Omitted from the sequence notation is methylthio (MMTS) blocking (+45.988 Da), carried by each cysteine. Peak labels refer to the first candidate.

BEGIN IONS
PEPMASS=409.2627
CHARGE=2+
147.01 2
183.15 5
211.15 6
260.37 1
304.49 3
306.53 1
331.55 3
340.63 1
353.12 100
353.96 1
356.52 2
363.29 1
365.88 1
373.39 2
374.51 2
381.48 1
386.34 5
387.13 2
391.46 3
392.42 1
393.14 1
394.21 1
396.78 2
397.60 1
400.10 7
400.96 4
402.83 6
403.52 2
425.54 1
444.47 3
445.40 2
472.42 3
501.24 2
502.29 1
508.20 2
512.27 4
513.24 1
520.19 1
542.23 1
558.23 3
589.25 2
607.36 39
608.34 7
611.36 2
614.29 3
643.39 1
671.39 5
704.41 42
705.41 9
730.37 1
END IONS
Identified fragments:
a2	183.15
b2	211.15
y6²⁺	353.12
y4	444.47
b5	558.23
y5	607.36
y5 isotope	608.34
b6	671.39
y6	704.41
y6 isotope	705.41
Proposed sequence: LPYIAIK
Probability: 0.99
Mods: none | Molecular formula: C41H68N8O9 | Calculated mass: 816.5109 Da | Error: -0.1 ppm | Matched intensity: 72% | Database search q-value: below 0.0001 | Protein match: Uncharacterized protein (BEMITA_LOCUS3698, A0A9P0A5B5) | Residues: 114-120 | Species: Bemisia tabaci | Order not fixed by the main ion series: I4-A5

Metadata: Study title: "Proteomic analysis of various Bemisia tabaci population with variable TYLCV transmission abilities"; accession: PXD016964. Sampled organism(s): Bemisia tabaci. Sample details: material: whole adult insects; medium: cotton seedlings. Cleaved with trypsin. The instrument was LTQ Orbitrap Velos. Fragments were measured at unit resolution, so match them within 0.5 m/z.